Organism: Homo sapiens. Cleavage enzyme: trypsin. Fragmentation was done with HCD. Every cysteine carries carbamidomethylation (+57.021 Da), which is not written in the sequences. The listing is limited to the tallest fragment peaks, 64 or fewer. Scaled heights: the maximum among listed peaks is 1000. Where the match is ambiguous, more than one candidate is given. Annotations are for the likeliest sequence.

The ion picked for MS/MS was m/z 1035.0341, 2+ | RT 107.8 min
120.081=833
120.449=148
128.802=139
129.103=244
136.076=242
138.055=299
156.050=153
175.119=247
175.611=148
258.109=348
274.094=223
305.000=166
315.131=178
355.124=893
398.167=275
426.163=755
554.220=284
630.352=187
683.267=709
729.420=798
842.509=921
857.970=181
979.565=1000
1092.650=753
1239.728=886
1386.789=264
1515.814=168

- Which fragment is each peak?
  y1 at 175.119; y5 at 630.352; y6 at 729.420; y7 at 842.509; y8 at 979.565; y9 at 1092.650; y10 at 1239.728; y11 at 1386.789; y12 at 1515.814; y14++ at 857.970; b3 at 355.124; b4 at 426.163; b5 at 554.220; b6 at 683.267; a4 at 398.167; int(QE) at 258.109; int(QDA) at 315.131; Imm-F at 120.081

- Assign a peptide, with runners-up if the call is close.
    [-17.0265]-QQDAQEFFLHLVNLVER 90%

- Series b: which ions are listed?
  b3, b4, b5 and b6.

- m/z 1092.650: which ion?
  m/z 1092.650 is due to y9, that is, the last 9 residues (LHLVNLVER), charge 1+.